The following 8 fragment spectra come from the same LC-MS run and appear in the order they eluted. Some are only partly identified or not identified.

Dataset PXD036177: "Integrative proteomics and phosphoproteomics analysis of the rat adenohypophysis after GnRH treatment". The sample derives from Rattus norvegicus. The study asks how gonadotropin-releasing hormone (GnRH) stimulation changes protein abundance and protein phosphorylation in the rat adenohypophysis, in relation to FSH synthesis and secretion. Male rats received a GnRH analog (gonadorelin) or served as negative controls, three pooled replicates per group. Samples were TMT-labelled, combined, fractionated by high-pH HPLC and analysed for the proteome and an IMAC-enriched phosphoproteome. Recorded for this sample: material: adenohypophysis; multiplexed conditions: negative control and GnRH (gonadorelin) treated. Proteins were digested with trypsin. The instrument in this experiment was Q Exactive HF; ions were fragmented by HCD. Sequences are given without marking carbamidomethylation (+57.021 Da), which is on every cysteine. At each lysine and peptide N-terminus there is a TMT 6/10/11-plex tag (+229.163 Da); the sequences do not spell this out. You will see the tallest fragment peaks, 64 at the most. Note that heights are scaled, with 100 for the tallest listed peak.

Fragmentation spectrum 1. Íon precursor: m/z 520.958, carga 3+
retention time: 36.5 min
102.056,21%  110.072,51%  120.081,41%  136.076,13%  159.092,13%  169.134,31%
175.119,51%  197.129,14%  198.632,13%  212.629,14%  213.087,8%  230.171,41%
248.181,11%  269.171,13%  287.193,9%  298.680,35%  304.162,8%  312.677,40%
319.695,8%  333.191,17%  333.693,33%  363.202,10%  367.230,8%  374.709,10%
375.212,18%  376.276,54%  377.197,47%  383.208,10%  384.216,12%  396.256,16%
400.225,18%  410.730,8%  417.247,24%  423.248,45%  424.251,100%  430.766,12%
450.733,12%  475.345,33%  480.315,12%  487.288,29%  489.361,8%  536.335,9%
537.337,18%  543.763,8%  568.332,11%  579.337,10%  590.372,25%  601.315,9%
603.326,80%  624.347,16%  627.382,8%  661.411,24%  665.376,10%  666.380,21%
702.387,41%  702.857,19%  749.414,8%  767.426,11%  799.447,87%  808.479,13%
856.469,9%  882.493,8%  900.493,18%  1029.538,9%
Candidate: WAHEFADVK
Assignment confidence: firm
Modified residues: only the fixed ones
Intensity explained: 32%
Bonds covered: 7 of 8
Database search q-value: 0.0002
Measured neutral mass: 1559.852 Da
Peak assignments:
102.056,21%[E immonium]  110.072,51%[H immonium]  120.081,41%[F immonium]  136.076,13%[n/a]  159.092,13%[W immonium]  169.134,31%[n/a]
175.119,51%[n/a]  197.129,14%[n/a]  198.632,13%[n/a]  212.629,14%[n/a]  213.087,8%[n/a]  230.171,41%[intact tag]
248.181,11%[n/a]  269.171,13%[n/a]  287.193,9%[n/a]  298.680,35%[n/a]  304.162,8%[n/a]  312.677,40%[b3 2+]
319.695,8%[n/a]  333.191,17%[n/a]  333.693,33%[n/a]  363.202,10%[n/a]  367.230,8%[n/a]  374.709,10%[n/a]
375.212,18%[n/a]  376.276,54%[y1]  377.197,47%[b4 2+]  383.208,10%[n/a]  384.216,12%[n/a]  396.256,16%[n/a]
400.225,18%[n/a]  410.730,8%[n/a]  417.247,24%[n/a]  423.248,45%[n/a]  424.251,100%[n/a]  430.766,12%[n/a]
450.733,12%[b5 2+]  475.345,33%[y2]  480.315,12%[n/a]  487.288,29%[b2]  489.361,8%[n/a]  536.335,9%[n/a]
537.337,18%[n/a]  543.763,8%[b7 2+]  568.332,11%[n/a]  579.337,10%[n/a]  590.372,25%[y3]  601.315,9%[n/a]
603.326,80%[n/a]  624.347,16%[b3]  627.382,8%[n/a]  661.411,24%[y4]  665.376,10%[n/a]  666.380,21%[n/a]
702.387,41%[n/a]  702.857,19%[n/a]  749.414,8%[n/a]  767.426,11%[n/a]  799.447,87%[n/a]  808.479,13%[y5]
856.469,9%[n/a]  882.493,8%[n/a]  900.493,18%[n/a]  1029.538,9%[n/a]

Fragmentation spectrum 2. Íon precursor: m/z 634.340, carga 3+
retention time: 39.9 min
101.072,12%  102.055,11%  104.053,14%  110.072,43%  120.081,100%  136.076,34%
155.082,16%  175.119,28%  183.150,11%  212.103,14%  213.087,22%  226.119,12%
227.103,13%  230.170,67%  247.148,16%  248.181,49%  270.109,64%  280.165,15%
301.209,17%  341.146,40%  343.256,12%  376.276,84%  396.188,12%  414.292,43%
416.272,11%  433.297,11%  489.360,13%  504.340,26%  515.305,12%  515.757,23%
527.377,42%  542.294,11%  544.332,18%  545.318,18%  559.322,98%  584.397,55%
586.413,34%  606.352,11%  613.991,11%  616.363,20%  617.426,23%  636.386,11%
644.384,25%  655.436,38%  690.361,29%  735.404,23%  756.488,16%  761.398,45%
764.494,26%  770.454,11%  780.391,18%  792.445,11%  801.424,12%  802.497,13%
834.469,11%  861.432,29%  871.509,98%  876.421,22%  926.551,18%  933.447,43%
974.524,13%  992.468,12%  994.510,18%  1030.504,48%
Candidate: ALIGATDPGDAMP(ox)GTIR
Assignment confidence: good
Next best: ALIGATDPGDAM(ox)PGTIR, speculative
Too few site-determining ions to place the modification firmly.
Modified residues: oxidation on P13
Intensity explained: 48%
Bonds covered: 13 of 16
Protein match: Nucleoside diphosphate kinase (Nme3, A6HCY6)
Location: 106-122
Measured neutral mass: 1899.998 Da
Peak assignments under the best match:
101.072,12%[n/a]  102.055,11%[n/a]  104.053,14%[M immonium]  110.072,43%[n/a]  120.081,100%[n/a]  136.076,34%[n/a]
155.082,16%[n/a]  175.119,28%[y1]  183.150,11%[n/a]  212.103,14%[n/a]  213.087,22%[n/a]  226.119,12%[n/a]
227.103,13%[n/a]  230.170,67%[intact tag]  247.148,16%[n/a]  248.181,49%[n/a]  270.109,64%[int DPG]  280.165,15%[y5 2+]
301.209,17%[b1]  341.146,40%[int PGDA]  343.256,12%[n/a]  376.276,84%[n/a]  396.188,12%[n/a]  414.292,43%[b2]
416.272,11%[n/a]  433.297,11%[n/a]  489.360,13%[n/a]  504.340,26%[n/a]  515.305,12%[n/a]  515.757,23%[y10 2+]
527.377,42%[b3]  542.294,11%[y5-NH3]  544.332,18%[n/a]  545.318,18%[n/a]  559.322,98%[y5]  584.397,55%[b4]
586.413,34%[n/a]  606.352,11%[n/a]  613.991,11%[n/a]  616.363,20%[n/a]  617.426,23%[n/a]  636.386,11%[n/a]
644.384,25%[n/a]  655.436,38%[b5]  690.361,29%[y6]  735.404,23%[n/a]  756.488,16%[b6]  761.398,45%[y7]
764.494,26%[n/a]  770.454,11%[n/a]  780.391,18%[n/a]  792.445,11%[n/a]  801.424,12%[n/a]  802.497,13%[n/a]
834.469,11%[n/a]  861.432,29%[n/a]  871.509,98%[b7]  876.421,22%[y8]  926.551,18%[n/a]  933.447,43%[y9]
974.524,13%[n/a]  992.468,12%[n/a]  994.510,18%[n/a]  1030.504,48%[y10]
Another precursor seems to contribute: VM(ox)AAENIPENPLK [z=3] - y1 376.276, y2 489.360, y3 586.413, b6 861.432, y6 926.551, b7 974.524

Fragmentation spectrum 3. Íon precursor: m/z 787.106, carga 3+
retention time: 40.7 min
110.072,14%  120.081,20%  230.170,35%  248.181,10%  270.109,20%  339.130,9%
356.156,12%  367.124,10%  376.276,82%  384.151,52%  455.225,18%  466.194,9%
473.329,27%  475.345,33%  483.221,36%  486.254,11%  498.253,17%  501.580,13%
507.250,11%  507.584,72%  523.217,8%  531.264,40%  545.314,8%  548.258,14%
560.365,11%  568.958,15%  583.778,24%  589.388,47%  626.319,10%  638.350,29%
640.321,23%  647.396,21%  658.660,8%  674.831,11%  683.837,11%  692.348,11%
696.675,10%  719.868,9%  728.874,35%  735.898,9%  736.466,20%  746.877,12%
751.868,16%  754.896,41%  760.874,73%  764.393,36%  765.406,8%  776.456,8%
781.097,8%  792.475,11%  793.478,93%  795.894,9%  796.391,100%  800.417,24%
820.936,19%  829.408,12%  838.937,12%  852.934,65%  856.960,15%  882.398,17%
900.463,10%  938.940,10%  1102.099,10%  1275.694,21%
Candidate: SERPPTVLMTEELSSPK
Assignment confidence: good
Modified residues: only the fixed ones
Intensity explained: 15%
Bonds covered: 6 of 16
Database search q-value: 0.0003
Measured neutral mass: 2358.296 Da
Peak assignments:
110.072,14%[n/a]  120.081,20%[n/a]  230.170,35%[intact tag]  248.181,10%[n/a]  270.109,20%[n/a]  339.130,9%[n/a]
356.156,12%[n/a]  367.124,10%[n/a]  376.276,82%[y1]  384.151,52%[n/a]  455.225,18%[n/a]  466.194,9%[n/a]
473.329,27%[y2]  475.345,33%[n/a]  483.221,36%[n/a]  486.254,11%[n/a]  498.253,17%[n/a]  501.580,13%[n/a]
507.250,11%[n/a]  507.584,72%[n/a]  523.217,8%[n/a]  531.264,40%[n/a]  545.314,8%[n/a]  548.258,14%[n/a]
560.365,11%[y3]  568.958,15%[n/a]  583.778,24%[n/a]  589.388,47%[n/a]  626.319,10%[n/a]  638.350,29%[n/a]
640.321,23%[n/a]  647.396,21%[y4]  658.660,8%[n/a]  674.831,11%[n/a]  683.837,11%[n/a]  692.348,11%[n/a]
696.675,10%[n/a]  719.868,9%[n/a]  728.874,35%[n/a]  735.898,9%[b11 2+]  736.466,20%[n/a]  746.877,12%[n/a]
751.868,16%[n/a]  754.896,41%[n/a]  760.874,73%[n/a]  764.393,36%[n/a]  765.406,8%[n/a]  776.456,8%[n/a]
781.097,8%[p-H2O 3+]  792.475,11%[n/a]  793.478,93%[n/a]  795.894,9%[n/a]  796.391,100%[n/a]  800.417,24%[b12 2+]
820.936,19%[n/a]  829.408,12%[n/a]  838.937,12%[n/a]  852.934,65%[n/a]  856.960,15%[b13 2+]  882.398,17%[n/a]
900.463,10%[n/a]  938.940,10%[n/a]  1102.099,10%[n/a]  1275.694,21%[n/a]

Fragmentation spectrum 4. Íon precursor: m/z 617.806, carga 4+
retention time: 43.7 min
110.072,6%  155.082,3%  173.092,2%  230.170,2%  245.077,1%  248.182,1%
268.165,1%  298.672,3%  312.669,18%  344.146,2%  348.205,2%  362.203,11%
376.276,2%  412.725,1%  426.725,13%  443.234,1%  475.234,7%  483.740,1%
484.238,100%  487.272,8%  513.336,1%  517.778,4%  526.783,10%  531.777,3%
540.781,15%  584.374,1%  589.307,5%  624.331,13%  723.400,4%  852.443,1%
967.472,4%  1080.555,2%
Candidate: FHGGWALIDCDPSLTDAAHR
Assignment confidence: tentative
Measured neutral mass: 2467.195 Da
Peak assignments:
110.072,6%[H immonium]  155.082,3%[n/a]  173.092,2%[n/a]  230.170,2%[intact tag]  245.077,1%[n/a]  248.182,1%[n/a]
268.165,1%[n/a]  298.672,3%[n/a]  312.669,18%[n/a]  344.146,2%[n/a]  348.205,2%[n/a]  362.203,11%[n/a]
376.276,2%[n/a]  412.725,1%[n/a]  426.725,13%[y8-H2O 2+]  443.234,1%[b6 2+]  475.234,7%[n/a]  483.740,1%[n/a]
484.238,100%[n/a]  487.272,8%[n/a]  513.336,1%[n/a]  517.778,4%[n/a]  526.783,10%[n/a]  531.777,3%[n/a]
540.781,15%[n/a]  584.374,1%[n/a]  589.307,5%[n/a]  624.331,13%[n/a]  723.400,4%[n/a]  852.443,1%[y8-H2O]
967.472,4%[n/a]  1080.555,2%[n/a]

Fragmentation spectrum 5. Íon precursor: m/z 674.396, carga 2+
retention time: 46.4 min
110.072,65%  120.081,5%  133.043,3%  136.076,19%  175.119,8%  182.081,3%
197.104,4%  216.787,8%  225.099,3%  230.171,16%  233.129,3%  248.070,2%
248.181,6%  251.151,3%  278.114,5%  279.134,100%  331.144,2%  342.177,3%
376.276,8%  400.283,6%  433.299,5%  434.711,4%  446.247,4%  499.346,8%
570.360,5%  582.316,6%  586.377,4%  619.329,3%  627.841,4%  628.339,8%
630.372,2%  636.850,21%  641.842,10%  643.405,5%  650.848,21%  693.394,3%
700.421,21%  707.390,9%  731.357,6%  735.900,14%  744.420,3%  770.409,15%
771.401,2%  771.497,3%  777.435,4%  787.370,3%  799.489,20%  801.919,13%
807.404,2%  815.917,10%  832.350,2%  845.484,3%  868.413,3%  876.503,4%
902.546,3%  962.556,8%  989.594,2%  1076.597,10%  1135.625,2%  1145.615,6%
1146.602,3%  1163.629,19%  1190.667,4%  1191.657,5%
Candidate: TDALFVLPSR
Assignment confidence: good
Modified residues: only the fixed ones
Intensity explained: 12%
Bonds covered: 6 of 9
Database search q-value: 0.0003
Protein match: RB binding protein 6, ubiquitin ligase (Rbbp6, A0ABK0LEQ4)
Location: 1010-1019
Measured neutral mass: 1346.777 Da
Peak assignments:
110.072,65%[n/a]  120.081,5%[F immonium]  133.043,3%[n/a]  136.076,19%[n/a]  175.119,8%[y1]  182.081,3%[n/a]
197.104,4%[n/a]  216.787,8%[n/a]  225.099,3%[n/a]  230.171,16%[intact tag]  233.129,3%[n/a]  248.070,2%[n/a]
248.181,6%[n/a]  251.151,3%[n/a]  278.114,5%[n/a]  279.134,100%[n/a]  331.144,2%[n/a]  342.177,3%[y3-NH3]
376.276,8%[n/a]  400.283,6%[n/a]  433.299,5%[n/a]  434.711,4%[n/a]  446.247,4%[b2]  499.346,8%[n/a]
570.360,5%[n/a]  582.316,6%[n/a]  586.377,4%[n/a]  619.329,3%[n/a]  627.841,4%[n/a]  628.339,8%[n/a]
630.372,2%[b4]  636.850,21%[n/a]  641.842,10%[n/a]  643.405,5%[n/a]  650.848,21%[n/a]  693.394,3%[n/a]
700.421,21%[y6-H2O]  707.390,9%[n/a]  731.357,6%[n/a]  735.900,14%[n/a]  744.420,3%[n/a]  770.409,15%[n/a]
771.401,2%[n/a]  771.497,3%[n/a]  777.435,4%[b5]  787.370,3%[n/a]  799.489,20%[n/a]  801.919,13%[n/a]
807.404,2%[n/a]  815.917,10%[n/a]  832.350,2%[n/a]  845.484,3%[n/a]  868.413,3%[n/a]  876.503,4%[b6]
902.546,3%[y8]  962.556,8%[n/a]  989.594,2%[b7]  1076.597,10%[n/a]  1135.625,2%[n/a]  1145.615,6%[n/a]
1146.602,3%[n/a]  1163.629,19%[n/a]  1190.667,4%[n/a]  1191.657,5%[n/a]

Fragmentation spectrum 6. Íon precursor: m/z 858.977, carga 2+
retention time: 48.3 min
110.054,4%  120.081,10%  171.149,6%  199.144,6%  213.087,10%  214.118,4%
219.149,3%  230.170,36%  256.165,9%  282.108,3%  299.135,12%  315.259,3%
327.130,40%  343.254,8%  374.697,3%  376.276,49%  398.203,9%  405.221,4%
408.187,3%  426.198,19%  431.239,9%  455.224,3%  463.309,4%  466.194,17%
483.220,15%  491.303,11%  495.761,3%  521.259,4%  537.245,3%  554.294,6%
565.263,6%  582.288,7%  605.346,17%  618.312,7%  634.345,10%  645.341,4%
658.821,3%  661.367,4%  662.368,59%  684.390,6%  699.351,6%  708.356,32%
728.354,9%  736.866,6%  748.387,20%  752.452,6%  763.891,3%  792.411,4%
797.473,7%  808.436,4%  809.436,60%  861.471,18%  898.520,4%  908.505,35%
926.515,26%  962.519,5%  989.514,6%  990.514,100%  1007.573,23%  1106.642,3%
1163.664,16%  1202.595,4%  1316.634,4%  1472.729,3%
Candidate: ICDYLFNVSK
Assignment confidence: good
Modified residues: only the fixed ones
Intensity explained: 14%
Bonds covered: 4 of 9
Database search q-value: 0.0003
Protein match: Double-stranded RNA-specific adenosine deaminase (Adar, P55266)
Location: 253-262
Measured neutral mass: 1715.939 Da
Peak assignments:
110.054,4%[n/a]  120.081,10%[F immonium]  171.149,6%[n/a]  199.144,6%[n/a]  213.087,10%[n/a]  214.118,4%[n/a]
219.149,3%[n/a]  230.170,36%[intact tag]  256.165,9%[n/a]  282.108,3%[n/a]  299.135,12%[n/a]  315.259,3%[a1]
327.130,40%[n/a]  343.254,8%[b1]  374.697,3%[n/a]  376.276,49%[y1]  398.203,9%[n/a]  405.221,4%[n/a]
408.187,3%[n/a]  426.198,19%[n/a]  431.239,9%[n/a]  455.224,3%[n/a]  463.309,4%[y2]  466.194,17%[n/a]
483.220,15%[n/a]  491.303,11%[n/a]  495.761,3%[n/a]  521.259,4%[n/a]  537.245,3%[n/a]  554.294,6%[n/a]
565.263,6%[n/a]  582.288,7%[n/a]  605.346,17%[n/a]  618.312,7%[b3]  634.345,10%[n/a]  645.341,4%[n/a]
658.821,3%[n/a]  661.367,4%[n/a]  662.368,59%[n/a]  684.390,6%[n/a]  699.351,6%[n/a]  708.356,32%[n/a]
728.354,9%[n/a]  736.866,6%[n/a]  748.387,20%[n/a]  752.452,6%[n/a]  763.891,3%[n/a]  792.411,4%[n/a]
797.473,7%[n/a]  808.436,4%[n/a]  809.436,60%[n/a]  861.471,18%[n/a]  898.520,4%[n/a]  908.505,35%[n/a]
926.515,26%[n/a]  962.519,5%[n/a]  989.514,6%[n/a]  990.514,100%[n/a]  1007.573,23%[n/a]  1106.642,3%[n/a]
1163.664,16%[n/a]  1202.595,4%[n/a]  1316.634,4%[n/a]  1472.729,3%[n/a]

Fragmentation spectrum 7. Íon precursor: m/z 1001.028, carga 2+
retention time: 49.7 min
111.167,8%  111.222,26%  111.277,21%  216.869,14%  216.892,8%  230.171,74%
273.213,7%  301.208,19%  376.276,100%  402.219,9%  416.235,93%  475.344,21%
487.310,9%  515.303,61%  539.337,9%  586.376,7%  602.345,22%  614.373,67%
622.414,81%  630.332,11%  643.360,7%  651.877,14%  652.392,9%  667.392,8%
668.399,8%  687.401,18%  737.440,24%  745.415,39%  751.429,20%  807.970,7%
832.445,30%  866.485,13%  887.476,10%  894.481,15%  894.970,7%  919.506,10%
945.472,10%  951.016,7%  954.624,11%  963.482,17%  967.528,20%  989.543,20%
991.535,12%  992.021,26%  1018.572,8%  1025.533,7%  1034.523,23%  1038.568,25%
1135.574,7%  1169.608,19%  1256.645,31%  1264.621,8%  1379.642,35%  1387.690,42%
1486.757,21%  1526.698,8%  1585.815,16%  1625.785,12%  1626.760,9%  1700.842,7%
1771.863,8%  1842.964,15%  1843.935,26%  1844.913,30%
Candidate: ADVVMSMATEDFVK
Assignment confidence: firm
Modified residues: only the fixed ones
Intensity explained: 70%
Bonds covered: 13 of 13
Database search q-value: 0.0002
Measured neutral mass: 2000.041 Da
Peak assignments:
111.167,8%[n/a]  111.222,26%[n/a]  111.277,21%[n/a]  216.869,14%[n/a]  216.892,8%[n/a]  230.171,74%[intact tag]
273.213,7%[a1]  301.208,19%[b1]  376.276,100%[y1]  402.219,9%[n/a]  416.235,93%[b2]  475.344,21%[y2]
487.310,9%[a3]  515.303,61%[b3]  539.337,9%[n/a]  586.376,7%[a4]  602.345,22%[n/a]  614.373,67%[b4]
622.414,81%[y3]  630.332,11%[n/a]  643.360,7%[n/a]  651.877,14%[n/a]  652.392,9%[n/a]  667.392,8%[n/a]
668.399,8%[n/a]  687.401,18%[n/a]  737.440,24%[y4]  745.415,39%[b5]  751.429,20%[n/a]  807.970,7%[n/a]
832.445,30%[b6]  866.485,13%[y5]  887.476,10%[n/a]  894.481,15%[n/a]  894.970,7%[n/a]  919.506,10%[n/a]
945.472,10%[b7-H2O]  951.016,7%[n/a]  954.624,11%[n/a]  963.482,17%[b7]  967.528,20%[y6]  989.543,20%[n/a]
991.535,12%[n/a]  992.021,26%[p-H2O 2+]  1018.572,8%[n/a]  1025.533,7%[n/a]  1034.523,23%[b8]  1038.568,25%[y7]
1135.574,7%[b9]  1169.608,19%[y8]  1256.645,31%[y9]  1264.621,8%[b10]  1379.642,35%[b11]  1387.690,42%[y10]
1486.757,21%[y11]  1526.698,8%[b12]  1585.815,16%[y12]  1625.785,12%[b13]  1626.760,9%[n/a]  1700.842,7%[y13]
1771.863,8%[n/a]  1842.964,15%[n/a]  1843.935,26%[n/a]  1844.913,30%[n/a]

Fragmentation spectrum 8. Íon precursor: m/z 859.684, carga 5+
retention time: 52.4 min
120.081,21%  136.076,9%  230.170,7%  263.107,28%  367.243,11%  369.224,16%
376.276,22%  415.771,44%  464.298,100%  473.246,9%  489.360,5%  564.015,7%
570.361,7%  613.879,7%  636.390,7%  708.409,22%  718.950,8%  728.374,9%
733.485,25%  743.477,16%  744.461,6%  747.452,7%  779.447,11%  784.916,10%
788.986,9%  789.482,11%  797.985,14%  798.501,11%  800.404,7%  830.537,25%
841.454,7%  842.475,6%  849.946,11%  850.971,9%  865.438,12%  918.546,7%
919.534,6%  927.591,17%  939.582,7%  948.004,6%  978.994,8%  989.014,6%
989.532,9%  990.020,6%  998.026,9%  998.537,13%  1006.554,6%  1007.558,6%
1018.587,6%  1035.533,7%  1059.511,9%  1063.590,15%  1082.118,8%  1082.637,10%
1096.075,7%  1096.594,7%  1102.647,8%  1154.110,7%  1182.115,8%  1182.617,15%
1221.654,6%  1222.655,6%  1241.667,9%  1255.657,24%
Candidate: KPGILGDSPLGTLQAGAQPSNSLLGELSAGGGLAPELPPR
Assignment confidence: good
Modified residues: only the fixed ones
Intensity explained: 36%
Bonds covered: 13 of 39
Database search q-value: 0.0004
Measured neutral mass: 4293.384 Da
Peak assignments:
120.081,21%[n/a]  136.076,9%[n/a]  230.170,7%[intact tag]  263.107,28%[n/a]  367.243,11%[n/a]  369.224,16%[y3]
376.276,22%[n/a]  415.771,44%[n/a]  464.298,100%[y4-H2O]  473.246,9%[n/a]  489.360,5%[n/a]  564.015,7%[n/a]
570.361,7%[b7 2+]  613.879,7%[b8 2+]  636.390,7%[n/a]  708.409,22%[y6]  718.950,8%[b10 2+]  728.374,9%[n/a]
733.485,25%[n/a]  743.477,16%[n/a]  744.461,6%[n/a]  747.452,7%[b11 2+]  779.447,11%[y7]  784.916,10%[n/a]
788.986,9%[b12-H2O 2+]  789.482,11%[b12-NH3 2+]  797.985,14%[b12 2+]  798.501,11%[n/a]  800.404,7%[n/a]  830.537,25%[n/a]
841.454,7%[n/a]  842.475,6%[n/a]  849.946,11%[n/a]  850.971,9%[n/a]  865.438,12%[n/a]  918.546,7%[b14 2+]
919.534,6%[n/a]  927.591,17%[n/a]  939.582,7%[n/a]  948.004,6%[n/a]  978.994,8%[n/a]  989.014,6%[n/a]
989.532,9%[y10-NH3]  990.020,6%[n/a]  998.026,9%[n/a]  998.537,13%[n/a]  1006.554,6%[y10]  1007.558,6%[y10 M+1]
1018.587,6%[n/a]  1035.533,7%[n/a]  1059.511,9%[n/a]  1063.590,15%[y11]  1082.118,8%[b18 2+]  1082.637,10%[n/a]
1096.075,7%[n/a]  1096.594,7%[n/a]  1102.647,8%[n/a]  1154.110,7%[n/a]  1182.115,8%[n/a]  1182.617,15%[n/a]
1221.654,6%[y13]  1222.655,6%[y13 M+1]  1241.667,9%[n/a]  1255.657,24%[n/a]